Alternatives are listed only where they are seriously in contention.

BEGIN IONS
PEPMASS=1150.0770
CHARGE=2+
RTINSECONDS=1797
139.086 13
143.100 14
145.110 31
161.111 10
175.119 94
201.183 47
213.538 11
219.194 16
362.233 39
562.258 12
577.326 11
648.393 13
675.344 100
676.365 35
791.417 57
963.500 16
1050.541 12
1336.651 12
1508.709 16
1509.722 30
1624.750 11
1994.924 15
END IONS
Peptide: (+304.21)-GTGGVDTASVGGVFDISNADR
Conf.: probable, 90%
Mods: an iTRAQ 8-plex tag on the N-terminus
Precursor error: -0.0 ppm
Share of listed intensity explained: 60%
Bond coverage: 8 of 20
Neutral mass: 2298.139 Da
Fragment matches: 175.119 is y1, 562.258 is y5, 675.344 is y6, 1336.651 is y13, 1508.709 is y15, 362.233 is b1, 577.326 is b4, 791.417 is b6, 963.500 is b8, 1050.541 is b9

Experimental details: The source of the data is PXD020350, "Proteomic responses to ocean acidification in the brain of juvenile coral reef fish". The sample material stems from Acanthochromis polyacanthus. The sample: material: whole brain; time: juvenile, 5 weeks old; extract: protein, tryptic peptides, SCX fractionated; mixed channels: control and elevated CO2 (short-term, long-term, inter-generational) for sensitive and tolerant parental phenotypes. The sample was digested using trypsin. The data come from Q Exactive HF.